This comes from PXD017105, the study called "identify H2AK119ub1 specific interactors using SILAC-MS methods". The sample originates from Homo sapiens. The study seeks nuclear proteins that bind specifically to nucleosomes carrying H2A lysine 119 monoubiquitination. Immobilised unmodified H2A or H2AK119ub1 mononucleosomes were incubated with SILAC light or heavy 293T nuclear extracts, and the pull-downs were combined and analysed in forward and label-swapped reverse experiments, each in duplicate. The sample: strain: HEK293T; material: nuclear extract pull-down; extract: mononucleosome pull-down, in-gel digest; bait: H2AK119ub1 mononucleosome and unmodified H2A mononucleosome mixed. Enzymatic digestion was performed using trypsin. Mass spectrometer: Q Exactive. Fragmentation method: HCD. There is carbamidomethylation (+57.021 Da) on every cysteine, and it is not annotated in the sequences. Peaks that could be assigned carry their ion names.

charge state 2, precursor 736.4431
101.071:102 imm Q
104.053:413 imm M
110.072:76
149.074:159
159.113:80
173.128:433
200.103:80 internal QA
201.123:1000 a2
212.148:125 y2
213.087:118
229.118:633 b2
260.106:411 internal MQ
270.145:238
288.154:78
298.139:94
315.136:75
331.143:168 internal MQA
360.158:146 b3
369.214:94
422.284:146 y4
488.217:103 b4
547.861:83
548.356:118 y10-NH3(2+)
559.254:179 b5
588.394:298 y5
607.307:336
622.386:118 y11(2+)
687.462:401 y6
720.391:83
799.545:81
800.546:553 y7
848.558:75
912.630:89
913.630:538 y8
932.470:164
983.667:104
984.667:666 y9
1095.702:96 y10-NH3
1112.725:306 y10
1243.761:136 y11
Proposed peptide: DIMQALLVR(+10)PLGK(+8) [high, 99%]
Intensity explained: 73% | Backbone bonds with an ion: 9 of 12 | Protein: Telomeric repeat-binding factor 2 (TERF2, Q15554) | Location: 123-135 | Species: Homo sapiens | Precursor neutral mass: 1470.872 Da | Order not fixed by the main ion series: D1-I2, P10-L11, G12-K13